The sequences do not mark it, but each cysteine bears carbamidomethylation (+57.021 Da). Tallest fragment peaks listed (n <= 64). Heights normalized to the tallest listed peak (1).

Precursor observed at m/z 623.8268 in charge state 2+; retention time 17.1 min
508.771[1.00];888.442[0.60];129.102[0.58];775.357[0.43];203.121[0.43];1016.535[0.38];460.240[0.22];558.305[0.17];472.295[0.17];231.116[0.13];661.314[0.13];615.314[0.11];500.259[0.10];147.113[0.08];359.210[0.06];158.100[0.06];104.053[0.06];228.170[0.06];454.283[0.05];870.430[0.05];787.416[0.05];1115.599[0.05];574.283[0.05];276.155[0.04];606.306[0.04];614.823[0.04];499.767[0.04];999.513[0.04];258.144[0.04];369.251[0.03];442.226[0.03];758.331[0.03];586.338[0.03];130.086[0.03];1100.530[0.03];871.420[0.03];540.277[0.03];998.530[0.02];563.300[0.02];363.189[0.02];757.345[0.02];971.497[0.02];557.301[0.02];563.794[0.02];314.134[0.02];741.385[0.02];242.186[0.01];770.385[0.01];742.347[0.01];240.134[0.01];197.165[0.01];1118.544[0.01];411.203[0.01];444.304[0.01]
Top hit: MVKLNSNPSEK
Est. probability: 0.99
Elemental formula: C52H91N15O18S; Precursor mass error: +0.3 ppm; Backbone bonds with an ion: 10 of 10; Observed mass: 1245.639 Da; Order taken from the database: none
Identified fragments:
508.771[1.00] y9^2;888.442[0.60] y8;129.102[0.58] y1-H2O;775.357[0.43] y7;203.121[0.43] a2;1016.535[0.38] y9;460.240[0.22] y4;558.305[0.17] y10^2;472.295[0.17] b4;231.116[0.13] b2;661.314[0.13] y6;615.314[0.11] precursor-NH3^2;500.259[0.10] y9-NH3^2;147.113[0.08] y1;359.210[0.06] b3;158.100[0.06] ?;104.053[0.06] immonium M;228.170[0.06] int VK;454.283[0.05] b4-H2O;870.430[0.05] y8-H2O;787.416[0.05] b7;1115.599[0.05] y10;574.283[0.05] y5;276.155[0.04] y2;606.306[0.04] ?;614.823[0.04] precursor-H2O^2;499.767[0.04] y9-H2O^2;999.513[0.04] y9-NH3;258.144[0.04] y2-H2O;369.251[0.03] ?;442.226[0.03] y4-H2O;758.331[0.03] y7-NH3;586.338[0.03] b5;130.086[0.03] y1-NH3;1100.530[0.03] b10;871.420[0.03] y8-NH3;540.277[0.03] ?;998.530[0.02] y9-H2O;563.300[0.02] ?;363.189[0.02] y3;757.345[0.02] y7-H2O;971.497[0.02] b9;557.301[0.02] ?;563.794[0.02] ?;314.134[0.02] int PSE;741.385[0.02] ?;242.186[0.01] int KL;770.385[0.01] b7-NH3;742.347[0.01] ?;240.134[0.01] ?;197.165[0.01] ?;1118.544[0.01] ?;411.203[0.01] ?;444.304[0.01] a4

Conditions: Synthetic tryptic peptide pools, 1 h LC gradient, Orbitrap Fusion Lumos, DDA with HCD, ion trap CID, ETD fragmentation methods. Recorded for this sample: run type: standard; material: synthetic tryptic peptide pool. The experiment used HCD for fragmentation. These are synthetic peptides, not a digest.